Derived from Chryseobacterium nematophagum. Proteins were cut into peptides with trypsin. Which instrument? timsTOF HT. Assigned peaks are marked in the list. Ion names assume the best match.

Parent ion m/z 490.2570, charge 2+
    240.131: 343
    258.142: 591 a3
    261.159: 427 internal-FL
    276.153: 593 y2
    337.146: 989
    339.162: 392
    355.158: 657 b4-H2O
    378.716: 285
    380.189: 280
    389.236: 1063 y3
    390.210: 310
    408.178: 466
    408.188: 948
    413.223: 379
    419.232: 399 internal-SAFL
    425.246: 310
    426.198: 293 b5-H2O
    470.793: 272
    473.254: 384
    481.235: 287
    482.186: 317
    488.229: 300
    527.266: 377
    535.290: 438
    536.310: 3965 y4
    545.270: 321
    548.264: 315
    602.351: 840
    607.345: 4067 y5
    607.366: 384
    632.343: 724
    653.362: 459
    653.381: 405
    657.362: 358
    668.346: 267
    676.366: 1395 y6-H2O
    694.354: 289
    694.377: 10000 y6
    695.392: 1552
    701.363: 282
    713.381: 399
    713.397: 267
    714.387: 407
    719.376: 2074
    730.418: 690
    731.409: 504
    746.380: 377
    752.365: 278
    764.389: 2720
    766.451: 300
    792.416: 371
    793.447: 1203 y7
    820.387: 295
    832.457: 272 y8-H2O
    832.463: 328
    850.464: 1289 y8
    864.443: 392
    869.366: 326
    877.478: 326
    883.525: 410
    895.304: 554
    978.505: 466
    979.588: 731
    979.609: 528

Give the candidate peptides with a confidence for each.
EGVSAFLEK
How sure: 99%

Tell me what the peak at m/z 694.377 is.
The identity of the m/z 694.377 peak is y6: the last 6 residues (SAFLEK), charge 1+.